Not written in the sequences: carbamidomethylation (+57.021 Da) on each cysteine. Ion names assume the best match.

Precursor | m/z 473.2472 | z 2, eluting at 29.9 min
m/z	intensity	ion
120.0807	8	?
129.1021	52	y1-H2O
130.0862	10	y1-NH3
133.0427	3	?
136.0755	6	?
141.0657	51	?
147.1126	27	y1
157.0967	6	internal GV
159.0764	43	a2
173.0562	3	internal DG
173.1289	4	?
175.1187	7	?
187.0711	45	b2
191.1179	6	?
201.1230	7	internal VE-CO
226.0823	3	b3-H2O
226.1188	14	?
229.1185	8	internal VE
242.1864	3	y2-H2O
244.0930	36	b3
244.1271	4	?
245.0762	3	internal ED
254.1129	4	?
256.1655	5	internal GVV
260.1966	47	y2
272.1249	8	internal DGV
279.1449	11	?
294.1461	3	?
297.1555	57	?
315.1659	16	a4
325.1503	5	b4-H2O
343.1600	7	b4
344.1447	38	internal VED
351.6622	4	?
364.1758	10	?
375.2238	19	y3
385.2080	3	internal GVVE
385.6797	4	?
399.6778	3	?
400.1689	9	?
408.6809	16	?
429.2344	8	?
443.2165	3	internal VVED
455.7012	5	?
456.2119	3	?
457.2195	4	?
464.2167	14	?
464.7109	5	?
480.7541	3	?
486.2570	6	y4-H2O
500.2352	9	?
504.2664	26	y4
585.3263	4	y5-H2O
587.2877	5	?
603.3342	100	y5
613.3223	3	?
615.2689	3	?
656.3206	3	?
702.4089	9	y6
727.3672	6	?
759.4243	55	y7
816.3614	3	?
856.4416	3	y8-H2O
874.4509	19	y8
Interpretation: ADGVVEDIK, 0.99
PTMs: none; Precursor mass error: -1.7 ppm; Share of listed intensity explained: 68%; Backbone bonds with an ion: 8 of 8; Protein match: Apolipoprotein Eb (A0A8C4DAF8); Position in protein: 49-57; Measured neutral mass: 944.480 Da; Residues whose order the peaks leave open: none

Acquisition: Sampled organism(s): Dicentrarchus labrax. Recorded for this sample: material: blood serum. Protein cleavage by trypsin. Mass spectrometer used: Orbitrap Exploris 480.